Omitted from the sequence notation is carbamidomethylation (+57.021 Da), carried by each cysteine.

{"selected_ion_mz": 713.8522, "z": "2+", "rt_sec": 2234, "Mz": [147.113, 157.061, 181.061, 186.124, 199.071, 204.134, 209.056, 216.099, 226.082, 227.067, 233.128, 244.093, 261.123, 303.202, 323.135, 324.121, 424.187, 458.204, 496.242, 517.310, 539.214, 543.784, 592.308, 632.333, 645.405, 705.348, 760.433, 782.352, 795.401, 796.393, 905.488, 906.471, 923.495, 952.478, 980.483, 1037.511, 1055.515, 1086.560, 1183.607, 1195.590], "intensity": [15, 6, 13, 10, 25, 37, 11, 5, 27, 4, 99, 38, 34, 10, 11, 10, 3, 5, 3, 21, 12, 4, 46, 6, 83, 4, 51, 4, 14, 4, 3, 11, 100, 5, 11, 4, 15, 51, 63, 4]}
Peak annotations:
  147.113 y1
  186.124 y2-H2O
  204.134 y2
  216.099 a2
  226.082 b2-H2O
  227.067 b2-NH3
  233.128 internal PY-CO
  244.093 b2
  261.123 internal PY
  303.202 y3
  323.135 b3-H2O
  324.121 b3-NH3
  424.187 internal PYY
  539.214 internal PYYD
  543.784 y9++
  592.308 y10++
  645.405 y6
  760.433 y7
  782.352 internal PYYDSR
  905.488 y8-H2O
  906.471 y8-NH3
  923.495 y8
  1086.560 y9
  1183.607 y10
Possible identities: {"ENPYYDSRVVGK": 0.99}
PTMs: none
Intensity explained: 83%
Observed mass: 1425.690 Da
Order not fixed by the main ion series: E1-N2, S7-V9

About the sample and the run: Origin (species): Equus caballus. Protein cleavage by trypsin. Ions fragmented via HCD.